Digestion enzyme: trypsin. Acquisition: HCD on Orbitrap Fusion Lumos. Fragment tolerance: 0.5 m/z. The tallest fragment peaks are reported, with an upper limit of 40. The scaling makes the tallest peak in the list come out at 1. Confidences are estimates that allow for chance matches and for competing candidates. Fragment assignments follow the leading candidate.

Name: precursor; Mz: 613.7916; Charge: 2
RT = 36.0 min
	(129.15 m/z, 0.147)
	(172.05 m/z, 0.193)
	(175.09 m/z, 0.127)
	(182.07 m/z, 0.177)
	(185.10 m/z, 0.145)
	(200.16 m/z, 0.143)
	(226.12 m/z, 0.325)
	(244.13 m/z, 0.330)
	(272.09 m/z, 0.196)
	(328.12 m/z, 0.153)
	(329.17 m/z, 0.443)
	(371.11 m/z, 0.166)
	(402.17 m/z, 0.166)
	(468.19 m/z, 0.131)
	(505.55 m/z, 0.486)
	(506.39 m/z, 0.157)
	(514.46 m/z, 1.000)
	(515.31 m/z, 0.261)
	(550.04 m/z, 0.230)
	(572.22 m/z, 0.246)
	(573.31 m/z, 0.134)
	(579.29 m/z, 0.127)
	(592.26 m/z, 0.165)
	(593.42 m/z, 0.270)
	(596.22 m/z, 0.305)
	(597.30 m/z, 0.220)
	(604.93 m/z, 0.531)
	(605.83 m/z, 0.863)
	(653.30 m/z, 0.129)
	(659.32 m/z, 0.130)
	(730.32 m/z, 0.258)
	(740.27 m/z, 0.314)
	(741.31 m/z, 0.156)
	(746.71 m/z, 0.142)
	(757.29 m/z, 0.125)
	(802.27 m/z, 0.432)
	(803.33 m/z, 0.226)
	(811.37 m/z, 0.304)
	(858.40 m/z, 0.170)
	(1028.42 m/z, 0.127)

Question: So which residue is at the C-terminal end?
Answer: R, arginine.

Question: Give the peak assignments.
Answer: y1 = 175.09, y2 = 272.09, y3 = 329.17, y6 = 572.22, y8 = 802.27, y8++ = 402.17, y10++ = 514.46, b2 = 200.16, b2-H2O = 182.07, a2 = 172.05, precursor-H2O++ = 604.93, y8 isotope = 803.33

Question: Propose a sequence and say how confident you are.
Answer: QAPQTEGADGPR
Assignment confidence: very strong, 99%
Alternative assignments: nothing close

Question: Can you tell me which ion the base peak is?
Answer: m/z 514.46 is y10++: the last 10 residues (PQTEGADGPR), charge 2+.

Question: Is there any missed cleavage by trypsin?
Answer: No missed sites.